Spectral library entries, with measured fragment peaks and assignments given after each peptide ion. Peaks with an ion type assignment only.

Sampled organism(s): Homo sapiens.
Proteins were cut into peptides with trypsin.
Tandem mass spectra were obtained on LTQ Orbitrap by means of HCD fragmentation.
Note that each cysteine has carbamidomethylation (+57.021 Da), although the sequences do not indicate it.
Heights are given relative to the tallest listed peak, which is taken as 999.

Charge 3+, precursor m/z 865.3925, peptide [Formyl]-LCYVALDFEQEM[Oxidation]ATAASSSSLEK
    302.119 999 [b2]
    465.184 856 [b3]
    564.253 670 [b4]
    808.411 588 [y8]
    980.492 506 [y10]
    879.450 476 [y9]
    737.375 465 [y7]
    635.291 437 [b5]
    1051.533 336 [y11]
    136.076 328 [imm. Y]
    1198.570 253 [y12]
    650.341 211 [y6]
    1327.614 186 [y13]
    563.311 105 [y5]
    719.335 104 [y14-H2O 2+]
    300.157 101 [int ALD]
    133.044 86 [imm. C(cam)]
    1455.675 83 [y14]
    437.191 81 [a3]
    476.273 75 [y4]
    1033.519 74 [y11-H2O]
    258.111 69 [int EQ]
    142.087 68 [b1]
    334.179 66 [int YVA]
    276.157 65 [y2]
    277.119 64 [int FE]
    536.258 63 [a4]
    258.143 57 [y2-H2O]
    274.124 57 [a2]
    748.383 56 [b6]
    1263.618 54 [y13-CH4SO]
Probability correct: 0.90